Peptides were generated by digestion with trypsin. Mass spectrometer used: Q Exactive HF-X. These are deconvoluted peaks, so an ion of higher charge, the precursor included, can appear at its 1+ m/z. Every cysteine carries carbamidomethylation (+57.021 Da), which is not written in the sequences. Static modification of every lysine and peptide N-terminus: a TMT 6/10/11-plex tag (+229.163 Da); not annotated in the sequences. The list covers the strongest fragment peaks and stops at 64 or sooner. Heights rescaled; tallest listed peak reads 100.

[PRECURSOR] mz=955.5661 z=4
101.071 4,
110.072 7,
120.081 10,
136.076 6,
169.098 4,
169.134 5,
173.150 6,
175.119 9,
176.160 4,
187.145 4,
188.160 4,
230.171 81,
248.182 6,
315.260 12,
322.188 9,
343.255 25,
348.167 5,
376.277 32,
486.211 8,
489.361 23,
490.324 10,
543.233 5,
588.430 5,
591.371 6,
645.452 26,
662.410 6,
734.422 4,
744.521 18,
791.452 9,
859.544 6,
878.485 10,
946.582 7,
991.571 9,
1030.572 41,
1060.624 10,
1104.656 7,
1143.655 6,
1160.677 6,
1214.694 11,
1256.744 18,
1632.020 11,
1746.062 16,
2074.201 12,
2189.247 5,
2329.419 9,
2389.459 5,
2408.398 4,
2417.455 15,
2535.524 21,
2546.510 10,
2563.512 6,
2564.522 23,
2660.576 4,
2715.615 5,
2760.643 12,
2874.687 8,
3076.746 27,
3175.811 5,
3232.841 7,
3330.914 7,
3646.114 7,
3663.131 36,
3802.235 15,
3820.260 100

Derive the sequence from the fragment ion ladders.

The 4+ precursor at m/z 955.5661 corresponds to a neutral mass of 3818.235 Da.

y series, C-terminal end first, starting from the mass of water plus a proton (19.018):
y1 376.277: +357.259 = K(+229.16)
y2 489.361: +113.084 = L/I
y3 588.430: +99.069 = V
y4 645.452: +57.022 = G
y5 744.521: +99.069 = V
y6 859.544: +115.023 = D
y7 946.582: +87.038 = S
y8 1060.624: +114.042 = N
y10 1256.744: +196.120 = a gap, perhaps P + V
y ion 2074.201: +817.457 = a gap that this step does not resolve
y ion 2715.615: +641.414 = a gap that this step does not resolve
The last y ion falls 1103.63 short of MH+, which corresponds to a gap that this step does not resolve

b series (read from the N-terminus; start 1.007, a proton):
b1 343.255: +342.248 = L/I with the terminal +229.16
b2 490.324: +147.069 = F
b3 591.371: +101.047 = T
b4 662.410: +71.039 = A
b5 791.452: +129.042 = E
b6 878.485: +87.033 = S
b7 991.571: +113.086 = L/I
b8 1104.656: +113.085 = L/I
b ion 1632.020: +527.364 = a gap that this step does not resolve
b ion 1746.062: +114.042 = N
b ion 2329.419: +583.357 = a gap that this step does not resolve
b ion 2563.512: +234.093 = a gap, perhaps A + Y, or F + S, or H + P
b ion 2660.576: +97.064 = P
b ion 3330.914: +670.338 = a gap that this step does not resolve
The whole peptide (MH+ - H2O) lies 470.32 above the last b ion, matching a gap that this step does not resolve

From b 2660.576, y 1060.624 and the neutral mass: 99.05 = V

These steps get as far as LFTAESLL{527.364}N{583.357}{234.093}PVNSDVGVLK, leaving the gaps open. Each L may be isoleucine.

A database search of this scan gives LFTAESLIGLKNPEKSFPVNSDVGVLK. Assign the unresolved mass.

- GLK(tmt): calculated 527.363, observed 527.364
- PEK(tmt): calculated 583.353, observed 583.357
- SF: calculated 234.100, observed 234.093
The peptide's calculated mass is 3818.237 Da.

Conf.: confident
What each peak is: 120.081 [imm. F], 230.171 [cleaved tag], 315.260 [a1], 343.255 [b1], 376.277 [y1], 489.361 [y2], 490.324 [b2], 588.430 [y3], 591.371 [b3], 645.452 [y4], 662.410 [b4], 744.521 [y5], 791.452 [b5], 859.544 [y6], 878.485 [b6], 946.582 [y7], 991.571 [b7], 1060.624 [y8], 1104.656 [b8], 1143.655 [b9-H2O], 1256.744 [y10], 1632.020 [b11], 1746.062 [b12], 2074.201 [y15], 2329.419 [b15], 2535.524 [a17], 2546.510 [b17-NH3], 2563.512 [b17], 2660.576 [b18], 2715.615 [y19], 3330.914 [b25]